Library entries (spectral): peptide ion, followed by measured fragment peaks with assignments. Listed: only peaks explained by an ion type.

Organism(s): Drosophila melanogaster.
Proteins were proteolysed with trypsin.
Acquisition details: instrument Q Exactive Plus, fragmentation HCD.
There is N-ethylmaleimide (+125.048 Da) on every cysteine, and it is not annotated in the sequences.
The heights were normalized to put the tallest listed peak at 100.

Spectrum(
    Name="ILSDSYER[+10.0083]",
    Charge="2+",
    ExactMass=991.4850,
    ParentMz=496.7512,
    Mz=[84.045, 86.097, 102.056, 136.076, 185.128, 199.181, 201.124, 227.176, 564.266, 679.295, 766.325, 879.409],
    y=[4.6, 100.0, 8.1, 4.7, 7.9, 50.1, 2.6, 18.9, 10.8, 3.7, 56.3, 11.9],
    label=["imm. E-H2O", "imm. L/I", "imm. E", "imm. Y", "y1", "a2", "int. LS", "b2", "y4", "y5", "y6", "y7"]
)
Probability correct: 99%

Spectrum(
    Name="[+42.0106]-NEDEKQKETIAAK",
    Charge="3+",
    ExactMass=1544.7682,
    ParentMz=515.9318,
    Mz=[129.066, 129.103, 130.087, 147.113, 187.144, 201.124, 215.139, 218.150, 258.109, 268.093, 289.187, 402.271, 503.320, 508.809, 509.927, 510.259, 564.326, 573.330, 621.839, 622.337, 630.844, 632.361, 686.361, 695.365, 760.456],
    y=[16.3, 53.7, 19.1, 32.4, 27.4, 11.6, 9.2, 16.4, 8.8, 28.4, 17.7, 7.9, 22.6, 12.0, 79.5, 84.7, 10.2, 18.2, 9.7, 11.4, 100.0, 27.5, 12.1, 23.1, 7.5],
    label=["a1", "y1-H2O", "y1-NH3", "y1", "int. TI-CO", "y2-NH3", "int. TI", "y2", "a2", "b2-H2O", "y3", "y4", "y5", "y9^2", "parent-H2O^3", "parent-NH3^3", "y10-H2O^2", "y10^2", "y11-H2O^2", "y11-NH3^2", "y11^2", "y6", "y12-H2O^2", "y12^2", "y7"]
)
Probability correct: 85%

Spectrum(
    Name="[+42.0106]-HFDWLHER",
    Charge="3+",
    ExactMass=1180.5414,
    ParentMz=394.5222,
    Mz=[86.097, 110.072, 120.081, 152.082, 159.092, 175.119, 180.077, 221.114, 277.656, 304.162, 305.624, 309.134, 314.629, 327.145, 362.182, 370.696, 388.518, 424.162, 428.209, 441.221, 442.173, 501.743, 554.305, 600.256, 610.242, 628.252, 740.384],
    y=[100.0, 40.3, 25.0, 50.6, 16.3, 25.1, 7.1, 42.9, 5.9, 31.1, 3.6, 7.0, 4.8, 7.4, 9.3, 13.3, 28.1, 10.1, 7.6, 86.6, 22.5, 14.4, 14.1, 9.4, 6.5, 17.9, 5.0],
    label=["imm. L/I", "imm. H", "imm. F", "a1", "imm. W", "y1", "b1", "y3^2", "y4^2", "y2", "b4-H2O^2", "b2-H2O", "b4^2", "b2", "y5-NH3^2", "y5^2", "parent-H2O^3", "b3-H2O", "y6^2", "y3", "b3", "y7^2", "y4", "a4", "b4-H2O", "b4", "y5"]
)
Probability correct: 90%

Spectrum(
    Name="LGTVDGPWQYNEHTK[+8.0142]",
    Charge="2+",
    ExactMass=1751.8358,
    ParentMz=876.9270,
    Mz=[136.076, 137.116, 155.127, 171.113, 244.165, 254.150, 256.175, 272.161, 343.234, 353.219, 369.177, 371.229, 373.172, 393.234, 468.246, 486.256, 522.276, 525.268, 634.302, 636.321, 691.814, 732.343, 741.349, 791.874, 799.382, 820.383, 867.920, 910.415, 927.441, 1113.522, 1210.574, 1249.585, 1250.569, 1267.596, 1365.608, 1382.622, 1481.691],
    y=[9.2, 9.0, 11.7, 9.3, 9.7, 29.9, 21.4, 43.1, 12.9, 26.6, 11.2, 9.2, 13.5, 26.0, 30.7, 33.1, 11.7, 12.2, 35.2, 28.4, 14.4, 8.8, 21.9, 15.6, 57.5, 15.9, 53.0, 9.6, 31.8, 14.4, 66.9, 12.0, 8.8, 100.0, 9.5, 82.7, 10.0],
    label=["imm. Y", "y1-H2O", "y1", "b2", "a3", "b3-H2O", "y2", "b3", "a4", "b4-H2O", "int. VDGP", "b4", "int. GTVD", "y3", "b5-H2O", "b5", "y4", "b6-H2O", "y10^2", "y5", "y11^2", "y12-H2O^2", "y12^2", "y13^2", "y6", "y14^2", "parent-H2O^2", "y7-NH3", "y7", "y8", "y9", "y10-H2O", "y10-NH3", "y10", "y11-NH3", "y11", "y12"]
)
Probability correct: 99%